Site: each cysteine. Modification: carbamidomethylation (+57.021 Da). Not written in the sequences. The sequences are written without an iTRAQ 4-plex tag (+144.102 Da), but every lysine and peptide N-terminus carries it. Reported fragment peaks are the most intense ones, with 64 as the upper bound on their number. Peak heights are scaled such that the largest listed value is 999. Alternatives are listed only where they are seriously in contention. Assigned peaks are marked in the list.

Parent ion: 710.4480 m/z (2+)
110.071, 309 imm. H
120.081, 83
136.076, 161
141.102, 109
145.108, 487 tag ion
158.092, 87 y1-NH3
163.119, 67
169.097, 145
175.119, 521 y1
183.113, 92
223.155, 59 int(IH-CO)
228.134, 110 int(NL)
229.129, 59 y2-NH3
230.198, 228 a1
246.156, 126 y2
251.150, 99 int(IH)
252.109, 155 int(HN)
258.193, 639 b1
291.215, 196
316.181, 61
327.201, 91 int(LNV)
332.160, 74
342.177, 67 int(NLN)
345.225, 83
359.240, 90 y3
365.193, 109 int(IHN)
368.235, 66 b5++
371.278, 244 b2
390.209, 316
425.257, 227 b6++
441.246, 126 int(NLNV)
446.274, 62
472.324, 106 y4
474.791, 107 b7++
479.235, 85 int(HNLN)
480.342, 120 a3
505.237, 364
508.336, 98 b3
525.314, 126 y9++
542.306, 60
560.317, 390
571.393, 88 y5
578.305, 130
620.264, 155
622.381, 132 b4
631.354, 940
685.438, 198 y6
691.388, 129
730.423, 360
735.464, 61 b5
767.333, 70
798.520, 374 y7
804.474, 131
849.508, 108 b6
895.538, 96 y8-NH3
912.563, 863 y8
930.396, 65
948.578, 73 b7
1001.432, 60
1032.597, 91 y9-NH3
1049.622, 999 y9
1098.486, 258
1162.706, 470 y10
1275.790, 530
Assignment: LIHNLNVILAR
ID confidence: confident, 99%
Modified residues: only the fixed ones
Formula: C62[13C]3H114N19[15N]O15
Precursor mass error: -2.0 ppm
Bonds covered: 10 of 10
Protein match: Alpha-2-macroglobulin receptor-associated protein (Lrpap1, P55302)
Residues: 114-124
Measured neutral mass: 1418.881 Da
Order taken from the database: none

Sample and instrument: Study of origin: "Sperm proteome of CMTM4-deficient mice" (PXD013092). The biological source of the sample is Mus musculus. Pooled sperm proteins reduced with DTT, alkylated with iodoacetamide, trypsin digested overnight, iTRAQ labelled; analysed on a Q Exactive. Protein cleavage by trypsin. Data acquired on Q Exactive.